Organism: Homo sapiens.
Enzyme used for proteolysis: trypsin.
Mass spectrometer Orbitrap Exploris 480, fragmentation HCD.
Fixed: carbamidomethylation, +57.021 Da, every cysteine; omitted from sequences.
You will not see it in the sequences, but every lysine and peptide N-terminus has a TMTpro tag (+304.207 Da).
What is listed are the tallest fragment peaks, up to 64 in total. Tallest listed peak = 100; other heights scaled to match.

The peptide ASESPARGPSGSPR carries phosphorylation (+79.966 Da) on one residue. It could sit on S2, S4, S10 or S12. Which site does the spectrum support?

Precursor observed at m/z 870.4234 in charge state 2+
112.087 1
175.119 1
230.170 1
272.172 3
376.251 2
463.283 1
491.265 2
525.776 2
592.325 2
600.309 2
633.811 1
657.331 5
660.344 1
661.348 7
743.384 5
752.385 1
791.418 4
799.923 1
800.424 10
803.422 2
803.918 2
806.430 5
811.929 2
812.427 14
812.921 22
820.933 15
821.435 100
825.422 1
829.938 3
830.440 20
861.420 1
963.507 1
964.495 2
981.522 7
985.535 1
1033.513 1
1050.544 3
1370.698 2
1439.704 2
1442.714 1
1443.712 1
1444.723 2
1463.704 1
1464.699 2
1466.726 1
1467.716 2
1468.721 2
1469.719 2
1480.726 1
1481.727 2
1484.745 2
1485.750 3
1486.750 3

Modification site S4, peptide ASES(+79.97)PARGPSGSPR. The assignment to S4 agrees with b2 at 463.283 and b3 at 592.325, while the assignment to S2 does not. S4, not S10, is consistent with y10++ at 491.265, y7 at 657.331 and y10 at 981.522. Ion evidence (y10++ at 491.265, y7 at 657.331 and y10 at 981.522) fits S4, not S12.

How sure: 99%
Marked peaks: imm. R-NH3 (112.087); y1 (175.119); y2 (272.172); b1 (376.251); b2 (463.283); y10++ (491.265); y11-H3PO4++ (525.776); b3 (592.325); y6 (600.309); y13-H3PO4++ (633.811); y7 (657.331); b4-H3PO4 (661.348); prec-H3PO4++ (821.435); prec-H2O++ (861.420); y10-H2O (963.507); y10-NH3 (964.495); y10 (981.522); b7-H3PO4 (985.535); y11-H3PO4 (1050.544); b12-H3PO4 (1370.698)